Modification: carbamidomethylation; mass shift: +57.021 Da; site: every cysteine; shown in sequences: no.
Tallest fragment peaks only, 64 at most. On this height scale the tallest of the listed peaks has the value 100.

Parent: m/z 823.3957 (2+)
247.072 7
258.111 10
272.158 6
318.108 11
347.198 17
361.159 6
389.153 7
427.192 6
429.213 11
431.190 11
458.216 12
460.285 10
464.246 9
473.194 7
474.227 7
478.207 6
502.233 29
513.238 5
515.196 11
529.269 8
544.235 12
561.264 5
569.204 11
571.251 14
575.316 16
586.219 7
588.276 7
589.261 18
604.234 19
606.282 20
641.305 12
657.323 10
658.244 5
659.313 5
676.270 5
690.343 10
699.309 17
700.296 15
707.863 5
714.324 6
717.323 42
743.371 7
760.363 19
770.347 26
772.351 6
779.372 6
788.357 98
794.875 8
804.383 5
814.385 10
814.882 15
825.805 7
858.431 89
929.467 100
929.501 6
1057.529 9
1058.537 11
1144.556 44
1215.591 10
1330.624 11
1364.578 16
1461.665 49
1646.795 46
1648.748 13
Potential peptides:
  ALMDASQAPADDIATR (confidence 99%)
Formula: C67H112N20O26S
Calculated mass: 1644.7777 Da
Precursor mass error: -0.5 ppm
Backbone bonds with an ion: 11 of 15
From protein: Protein FlaF (flaF, P21295)
Protein positions: 12-27
Species: Caulobacter vibrioides
Peaks accounted for:
- 247.07: internal-MD
- 347.20: y3
- 431.19: b4
- 460.29: y4
- 502.23: b5
- 529.27: y10++
- 571.25: b6-H2O
- 575.32: y5
- 589.26: b6
- 690.34: y6
- 699.31: b7-H2O
- 700.30: b7-NH3
- 717.32: b7
- 743.37: y7-H2O
- 760.36: a8
- 770.35: b8-H2O
- 779.37: y15-NH3++
- 788.36: b8
- 814.39: p-H2O++
- 814.88: p-NH3++
- 858.43: y8
- 929.47: y9
- 1057.53: y10
- 1058.54: y10 isotope
- 1144.56: y11
- 1215.59: y12
- 1330.62: y13
- 1461.67: y14

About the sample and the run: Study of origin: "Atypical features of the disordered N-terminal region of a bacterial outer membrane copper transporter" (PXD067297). Sample: Caulobacter vibrioides NA1000. Conditions of this sample: strain: NA1000; medium: PYE. enzyme=trypsin. Instrument: timsTOF Pro.